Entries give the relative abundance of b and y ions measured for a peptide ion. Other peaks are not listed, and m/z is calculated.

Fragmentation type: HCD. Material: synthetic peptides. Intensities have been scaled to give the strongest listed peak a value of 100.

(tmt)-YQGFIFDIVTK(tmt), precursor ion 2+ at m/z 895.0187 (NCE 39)
376.28 | 94% (y(1))
393.23 | 58% (b(1))
477.32 | 85% (y(2))
521.29 | 47% (b(2))
576.39 | 41% (y(3))
578.31 | 40% (b(3))
689.48 | 67% (y(4))
725.38 | 78% (b(4))
804.50 | 27% (y(5))
838.47 | 51% (b(5))
951.57 | 44% (y(6))
985.53 | 21% (b(6))
1064.66 | 30% (y(7))
1100.56 | 100% (b(7))
1213.65 | 22% (b(8))
1312.71 | 25% (b(9))

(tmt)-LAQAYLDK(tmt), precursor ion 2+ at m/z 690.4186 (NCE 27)
343.25 | 39% (b(1))
376.28 | 100% (y(1))
414.29 | 28% (b(2))
491.30 | 17% (y(2))
542.35 | 26% (b(3))
604.39 | 16% (y(3))
613.39 | 22% (b(4))
767.45 | 17% (y(4))
776.45 | 13% (b(5))
838.49 | 21% (y(5))
889.53 | 11% (b(6))
966.55 | 11% (y(6))
1004.56 | 42% (b(7))
1037.58 | 28% (y(7))

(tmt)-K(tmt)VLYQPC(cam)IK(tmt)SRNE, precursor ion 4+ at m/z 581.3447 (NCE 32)
148.06 | 6% (y(1))
262.10 | 7% (y(2))
294.22 | 32% (b(1) 2+)
343.75 | 35% (b(2) 2+)
400.29 | 58% (b(3) 2+)
411.56 | 3% (y(8) 3+)
418.20 | 3% (y(3))
481.83 | 46% (b(4) 2+)
488.29 | 4% (y(6) 2+)
505.24 | 6% (y(4))
545.85 | 100% (b(5) 2+)
568.31 | 4% (y(7) 2+)
587.43 | 3% (b(1))
606.71 | 32% (b(9) 3+)
616.83 | 55% (y(8) 2+)
635.72 | 12% (b(10) 3+)
674.40 | 13% (b(7) 2+)
680.86 | 10% (y(9) 2+)
762.40 | 26% (y(10) 2+)
818.94 | 13% (y(11) 2+)
868.47 | 12% (y(12) 2+)
1232.66 | 4% (y(8))

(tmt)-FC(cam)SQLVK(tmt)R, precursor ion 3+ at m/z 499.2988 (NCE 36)
175.12 | 100% (y(1))
266.69 | 5% (y(2) 2+)
316.23 | 4% (y(3) 2+)
372.77 | 5% (y(4) 2+)
377.24 | 16% (b(1))
436.80 | 4% (y(5) 2+)
480.31 | 13% (y(6) 2+)
532.38 | 5% (y(2))
537.27 | 31% (b(2))
560.33 | 45% (y(7) 2+)
624.30 | 23% (b(3))
631.45 | 5% (y(3))
661.39 | 65% (b(7) 2+)
744.53 | 4% (y(4))
752.36 | 53% (b(4))
865.44 | 28% (b(5))
872.59 | 2% (y(5))
959.62 | 5% (y(6))
964.51 | 16% (b(6))
1119.65 | 6% (y(7))

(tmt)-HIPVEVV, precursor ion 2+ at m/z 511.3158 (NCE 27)
118.09 | 4% (y(1))
217.15 | 15% (y(2))
338.72 | 15% (b(4) 2+)
346.20 | 2% (y(3))
367.23 | 6% (b(1))
403.24 | 100% (b(5) 2+)
452.78 | 25% (b(6) 2+)
480.31 | 33% (b(2))
542.32 | 4% (y(5))
676.43 | 8% (b(4))
805.48 | 26% (b(5))
904.55 | 3% (b(6))

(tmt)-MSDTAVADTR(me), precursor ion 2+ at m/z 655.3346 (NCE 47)
189.13 | 29% (y(1))
290.18 | 100% (y(2))
361.21 | 10% (b(1))
405.21 | 1% (y(3))
448.24 | 3% (b(2))
563.27 | 19% (b(3))
664.32 | 11% (b(4))
735.35 | 11% (b(5))
747.40 | 3% (y(7))
834.42 | 2% (b(6))
1020.49 | 1% (b(8))